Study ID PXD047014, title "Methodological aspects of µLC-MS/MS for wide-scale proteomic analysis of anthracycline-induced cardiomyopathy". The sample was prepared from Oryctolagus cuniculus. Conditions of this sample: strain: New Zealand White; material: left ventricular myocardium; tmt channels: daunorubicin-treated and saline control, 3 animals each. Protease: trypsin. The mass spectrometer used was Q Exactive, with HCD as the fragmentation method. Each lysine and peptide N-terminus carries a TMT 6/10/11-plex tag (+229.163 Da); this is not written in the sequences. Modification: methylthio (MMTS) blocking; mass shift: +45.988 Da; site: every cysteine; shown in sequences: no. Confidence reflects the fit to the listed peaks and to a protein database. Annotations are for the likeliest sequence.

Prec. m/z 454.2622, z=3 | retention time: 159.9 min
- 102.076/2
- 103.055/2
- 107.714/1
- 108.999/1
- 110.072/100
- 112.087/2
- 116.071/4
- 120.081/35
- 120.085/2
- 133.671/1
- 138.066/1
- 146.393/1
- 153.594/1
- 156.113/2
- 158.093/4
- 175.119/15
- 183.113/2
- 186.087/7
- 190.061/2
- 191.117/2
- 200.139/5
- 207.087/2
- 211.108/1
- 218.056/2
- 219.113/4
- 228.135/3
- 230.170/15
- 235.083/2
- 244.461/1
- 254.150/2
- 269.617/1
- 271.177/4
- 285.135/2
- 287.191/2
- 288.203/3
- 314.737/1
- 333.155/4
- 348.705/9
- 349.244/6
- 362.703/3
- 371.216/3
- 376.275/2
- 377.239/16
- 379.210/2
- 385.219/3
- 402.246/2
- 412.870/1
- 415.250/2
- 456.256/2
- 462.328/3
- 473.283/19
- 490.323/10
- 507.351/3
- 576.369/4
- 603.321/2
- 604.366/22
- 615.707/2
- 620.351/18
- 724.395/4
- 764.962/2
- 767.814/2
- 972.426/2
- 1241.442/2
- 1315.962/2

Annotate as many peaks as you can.
110.072 [imm. H], 112.087 [imm. R-NH3], 120.081 [imm. F], 158.093 [y1-NH3], 175.119 [y1], 186.087 [internal AN], 191.117 [internal FA-CO], 200.139 [internal LN-CO], 219.113 [internal FA], 228.135 [internal LN], 230.170 [tag ion], 271.177 [y2-NH3], 285.135 [internal HF], 288.203 [y2], 333.155 [internal FAN], 349.244 [a1], 362.703 [b4-NH3++], 371.216 [b4++], 377.239 [b1], 379.210 [y6++], 385.219 [y3-NH3], 402.246 [y3], 456.256 [y4-NH3], 462.328 [a2], 473.283 [y4], 490.323 [b2], 576.369 [a3], 603.321 [y5-NH3], 604.366 [b3], 620.351 [y5], 724.395 [b4-NH3]

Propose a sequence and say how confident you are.
FLNHFANIR (0.99)

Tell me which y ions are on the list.
y1, y2, y3, y4, y5 and y6.

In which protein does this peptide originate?
NADH dehydrogenase [ubiquinone] 1 alpha subcomplex subunit 9, mitochondrial (NDUFA9, G1TM60), residues 213 to 221.